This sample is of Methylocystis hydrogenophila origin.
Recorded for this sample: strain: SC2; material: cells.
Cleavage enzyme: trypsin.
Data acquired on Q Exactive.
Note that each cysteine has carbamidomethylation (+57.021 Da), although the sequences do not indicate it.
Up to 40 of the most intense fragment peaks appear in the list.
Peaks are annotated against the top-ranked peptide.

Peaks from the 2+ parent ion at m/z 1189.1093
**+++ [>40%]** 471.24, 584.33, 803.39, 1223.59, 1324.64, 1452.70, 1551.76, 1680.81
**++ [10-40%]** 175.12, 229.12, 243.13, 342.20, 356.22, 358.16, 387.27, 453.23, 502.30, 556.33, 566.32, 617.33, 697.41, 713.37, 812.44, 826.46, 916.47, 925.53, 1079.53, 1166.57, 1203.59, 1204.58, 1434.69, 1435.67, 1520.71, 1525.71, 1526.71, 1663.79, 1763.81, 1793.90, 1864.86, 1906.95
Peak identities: 175.12 (y1 +R) | 387.27 (y3 +IV) | 502.30 (y4 +D) | 617.33 (y5 +D) | 803.39 (y7 +GE) | 916.47 (y8 +L) | 1079.53 (y9 +Y) | 1166.57 (y10 +S) | 1223.59 (y11 +G) | 1324.64 (y12 +T) | 1452.70 (y13 +Q) | 1551.76 (y14 +V) | 1680.81 (y15 +E) | 1793.90 (y16 +I) | 229.12 (b2 +ID) | 342.20 (b3 +L) | 471.24 (b4 +E) | 584.33 (b5 +L) | 697.41 (b6 +I) | 826.46 (b7 +E) | 925.53 (b8 +V) | 1434.69 (y13-18) | 1435.67 (y13-17) | 1663.79 (y15-17) | 453.23 (b4-18) | 566.32 (b5-18) | 556.33 (a5) | 243.13 (internal-LE) | 356.22 (internal-LEL) | 358.16 (internal-DLE)
First choice: IDLELIEVQTGSYLGEDDIVR
Probability correct: 0.99
Close rivals: none
Modifications: none
Chemical formula: C104H169N25O38
Theoretical neutral mass: 2376.2060 Da
Intensity explained: 86%
Backbone bonds with an ion: 17 of 20
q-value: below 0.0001
Measured neutral mass: 2376.204 Da